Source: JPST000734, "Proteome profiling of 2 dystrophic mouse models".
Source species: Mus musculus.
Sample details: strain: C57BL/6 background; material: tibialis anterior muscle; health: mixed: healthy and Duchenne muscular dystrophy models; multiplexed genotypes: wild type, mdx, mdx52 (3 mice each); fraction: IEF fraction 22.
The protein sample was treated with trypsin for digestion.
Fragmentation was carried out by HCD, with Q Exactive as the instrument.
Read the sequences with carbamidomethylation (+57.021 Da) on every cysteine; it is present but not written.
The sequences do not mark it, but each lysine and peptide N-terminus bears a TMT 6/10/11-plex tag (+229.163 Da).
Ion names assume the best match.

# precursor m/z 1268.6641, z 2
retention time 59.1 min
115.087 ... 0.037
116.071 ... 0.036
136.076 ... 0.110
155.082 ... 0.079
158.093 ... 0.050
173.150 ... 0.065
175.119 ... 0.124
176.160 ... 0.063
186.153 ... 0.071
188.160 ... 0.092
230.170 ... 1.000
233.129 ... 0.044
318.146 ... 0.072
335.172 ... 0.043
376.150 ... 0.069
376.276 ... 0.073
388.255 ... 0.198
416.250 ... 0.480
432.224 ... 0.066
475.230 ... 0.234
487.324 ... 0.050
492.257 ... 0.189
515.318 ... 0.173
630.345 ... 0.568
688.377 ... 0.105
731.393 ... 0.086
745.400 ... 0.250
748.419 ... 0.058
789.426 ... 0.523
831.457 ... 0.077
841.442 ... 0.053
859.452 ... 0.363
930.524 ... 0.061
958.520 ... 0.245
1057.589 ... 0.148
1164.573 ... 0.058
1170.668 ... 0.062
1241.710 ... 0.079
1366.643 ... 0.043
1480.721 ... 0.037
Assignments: {"175.119": "y1 +R", "492.257": "y4 +PGY", "688.377": "y6 +PV", "789.426": "y7 +T", "1164.573": "y10 +PYD", "1366.643": "y12 +AM", "416.250": "b1 +W", "515.318": "b2 +V", "630.345": "b3 +D", "731.393": "b4 +T", "859.452": "b5 +Q", "958.520": "b6 +V", "1057.589": "b7 +V", "1170.668": "b8 +L", "1241.710": "b9 +A", "158.093": "y1-NH3", "475.230": "y4-NH3", "841.442": "b5-H2O", "388.255": "a1", "487.324": "a2", "831.457": "a5", "930.524": "a6", "155.082": "int. PG", "318.146": "int. PGY", "376.150": "int. PYD", "136.076": "imm(Y)", "230.170": "whole tag"}
Match: WVDTQVVLAMPYDTPVPGYR [99%]
Elemental formula: C115[13C]4H179N26[15N]O32S
Intensity explained: 85%
Bond coverage: 14 of 19
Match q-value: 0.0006
Observed mass: 2535.314 Da